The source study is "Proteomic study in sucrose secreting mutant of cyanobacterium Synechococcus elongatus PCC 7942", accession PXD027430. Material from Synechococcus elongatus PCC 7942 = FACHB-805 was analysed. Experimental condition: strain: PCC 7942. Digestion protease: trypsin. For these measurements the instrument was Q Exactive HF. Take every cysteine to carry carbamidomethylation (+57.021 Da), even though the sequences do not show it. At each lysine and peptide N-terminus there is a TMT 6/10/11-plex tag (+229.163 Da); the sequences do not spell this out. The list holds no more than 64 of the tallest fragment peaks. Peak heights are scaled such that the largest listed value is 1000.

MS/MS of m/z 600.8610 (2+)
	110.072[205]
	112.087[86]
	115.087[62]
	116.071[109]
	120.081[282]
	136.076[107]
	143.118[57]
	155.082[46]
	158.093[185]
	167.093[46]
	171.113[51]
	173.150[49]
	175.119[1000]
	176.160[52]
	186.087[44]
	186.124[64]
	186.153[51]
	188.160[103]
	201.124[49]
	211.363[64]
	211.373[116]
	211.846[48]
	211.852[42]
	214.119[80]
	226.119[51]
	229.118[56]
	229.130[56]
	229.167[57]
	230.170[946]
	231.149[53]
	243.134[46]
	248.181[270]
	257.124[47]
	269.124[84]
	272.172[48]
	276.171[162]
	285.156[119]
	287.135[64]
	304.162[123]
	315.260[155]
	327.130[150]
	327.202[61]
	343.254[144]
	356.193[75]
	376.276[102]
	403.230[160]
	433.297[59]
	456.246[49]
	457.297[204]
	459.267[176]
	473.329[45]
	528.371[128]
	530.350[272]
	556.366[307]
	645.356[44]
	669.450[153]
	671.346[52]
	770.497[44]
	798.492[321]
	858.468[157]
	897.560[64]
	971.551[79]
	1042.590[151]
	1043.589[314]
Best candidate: INVIEVER
ID confidence: very high, 99%
Modified residues: only the fixed ones | Cleavages seen: 7 of 7 | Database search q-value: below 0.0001 | From protein: Small ribosomal subunit protein uS3 (rpsC, Q31L13) | Protein's organism: Synechococcus elongatus | Residues whose order the peaks leave open: none
Interpreted peaks:
m/z 175.119: y1
m/z 304.162: y2
m/z 403.230: y3
m/z 645.356: y5
m/z 858.468: y7
m/z 343.254: b1
m/z 457.297: b2
m/z 556.366: b3
m/z 669.450: b4
m/z 798.492: b5
m/z 897.560: b6
m/z 158.093: y1-NH3
m/z 287.135: y2-NH3
m/z 315.260: a1
m/z 528.371: a3
m/z 770.497: a5
m/z 327.202: int. NVI
m/z 456.246: int. NVIE
m/z 112.087: R-NH3 immonium
m/z 230.170: intact tag